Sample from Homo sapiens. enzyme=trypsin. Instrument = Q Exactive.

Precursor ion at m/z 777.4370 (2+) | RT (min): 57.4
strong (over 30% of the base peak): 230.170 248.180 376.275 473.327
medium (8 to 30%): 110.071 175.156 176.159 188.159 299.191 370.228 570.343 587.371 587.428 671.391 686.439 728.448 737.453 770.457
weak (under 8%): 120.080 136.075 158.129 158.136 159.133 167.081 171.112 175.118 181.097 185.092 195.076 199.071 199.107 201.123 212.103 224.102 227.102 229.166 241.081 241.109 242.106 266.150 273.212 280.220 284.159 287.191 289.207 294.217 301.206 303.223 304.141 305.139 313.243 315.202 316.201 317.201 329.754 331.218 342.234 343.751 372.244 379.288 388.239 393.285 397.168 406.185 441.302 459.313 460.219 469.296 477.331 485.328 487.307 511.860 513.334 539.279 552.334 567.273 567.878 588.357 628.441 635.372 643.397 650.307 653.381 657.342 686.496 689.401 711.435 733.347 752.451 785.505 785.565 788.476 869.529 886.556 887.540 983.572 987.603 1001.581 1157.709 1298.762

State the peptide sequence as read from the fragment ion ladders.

The neutral mass of the precursor (m/z 777.4370, 2+) is 1552.859 Da.

From the C-terminus, the y series, with water plus one proton (19.018) as its origin:
y1 376.275: +357.257 = K(+229.16)
y2 473.327: +97.052 = P
y3 587.371: +114.044 = N
y4 686.439: +99.068 = V
y5 785.505: +99.066 = V
y6 886.556: +101.051 = T
y7 987.603: +101.047 = T
y9 1157.709: +170.106 = a gap consistent with A + V, or G + L/I
From the last y ion to the intact peptide (MH+): 396.16 = S(+79.97) with the terminal +229.16

b series from the N-terminal end, starting value H+ (1.007):
b1 397.168: +396.161 = S(+79.97) with the terminal +229.16
b3 567.273: +170.105 = a gap consistent with A + V, or G + L/I

Reading, N- to C-terminus: [TMT6plex]-S[Phospho][170.105 Da]TTVVNPK[TMT6plex] (unresolved stretches are given as masses).

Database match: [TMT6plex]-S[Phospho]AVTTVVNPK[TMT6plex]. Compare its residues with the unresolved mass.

Gap 170.105 -> AV (170.106)
The whole peptide comes to 1552.863 Da, against 1552.859 measured.

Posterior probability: 99%
Interpreted peaks:
* 230.170 = tag ion
* 370.228 = b2-H3PO4+
* 376.275 = y1+
* 397.168 = b1+
* 469.296 = b3-H3PO4+
* 473.327 = y2+
* 539.279 = a3+
* 567.273 = b3+
* 570.343 = b4-H3PO4+
* 587.371 = y3+
* 650.307 = b4-H2O+
* 671.391 = b5-H3PO4+
* 686.439 = y4+
* 728.448 = precursor-H3PO4++
* 770.457 = b6-H3PO4+
* 785.505 = y5+
* 869.529 = b7-H3PO4+
* 886.556 = y6+
* 983.572 = b8-H3PO4+
* 987.603 = y7+
* 1157.709 = y9+